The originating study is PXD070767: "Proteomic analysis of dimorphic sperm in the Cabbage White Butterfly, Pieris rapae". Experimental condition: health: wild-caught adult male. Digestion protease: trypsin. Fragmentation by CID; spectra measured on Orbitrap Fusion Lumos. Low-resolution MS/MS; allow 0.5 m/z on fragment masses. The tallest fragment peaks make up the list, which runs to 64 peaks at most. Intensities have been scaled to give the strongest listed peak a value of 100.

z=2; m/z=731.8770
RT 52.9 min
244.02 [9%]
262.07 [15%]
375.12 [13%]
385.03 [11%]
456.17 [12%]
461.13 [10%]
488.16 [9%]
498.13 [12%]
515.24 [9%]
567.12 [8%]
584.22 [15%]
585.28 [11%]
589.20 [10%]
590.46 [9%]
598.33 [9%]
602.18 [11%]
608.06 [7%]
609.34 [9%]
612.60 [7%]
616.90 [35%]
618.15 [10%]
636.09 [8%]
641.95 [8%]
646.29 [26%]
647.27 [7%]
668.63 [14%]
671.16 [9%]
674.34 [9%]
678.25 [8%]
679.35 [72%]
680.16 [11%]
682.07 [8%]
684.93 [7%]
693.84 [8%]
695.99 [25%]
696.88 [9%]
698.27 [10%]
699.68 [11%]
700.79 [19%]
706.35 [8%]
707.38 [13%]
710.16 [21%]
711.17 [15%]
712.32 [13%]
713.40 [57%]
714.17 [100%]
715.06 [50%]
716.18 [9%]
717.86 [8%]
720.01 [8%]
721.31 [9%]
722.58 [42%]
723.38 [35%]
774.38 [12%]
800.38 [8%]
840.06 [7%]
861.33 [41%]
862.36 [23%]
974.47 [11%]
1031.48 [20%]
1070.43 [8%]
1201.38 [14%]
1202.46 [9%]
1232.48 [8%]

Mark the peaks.
262.07: y2 +SR; 375.12: y3 +I; 488.16: y4 +L; 589.20: y5 +T; 646.29: y6 +G; 774.38: y7 +Q; 861.33: y8 +S; 974.47: y9 +L; 1031.48: y10 +G; 1232.48: y12 +NS; 616.90: y12^2; 602.18: b6; 1201.38: b12; 244.02: y2-H2O; 584.22: b6-H2O; 671.16: b7-H2O; 800.38: b8-NH3; 1070.43: b11-H2O; 461.13: a5; 722.58: precursor-H2O^2; 647.27: y6+i; 862.36: y8+i; 1202.46: b12+i

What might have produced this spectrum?
TENSGLSQGTLISR
Confidence: near certain, 99%

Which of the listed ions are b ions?
b6 and b12.

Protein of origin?
EF-hand domain-containing family member C2 (PIBRA_LOCUS4437, A0A9P0T9W5, Pieris brassicae), residues 76 to 89 (other genes whose proteins hold it: 1).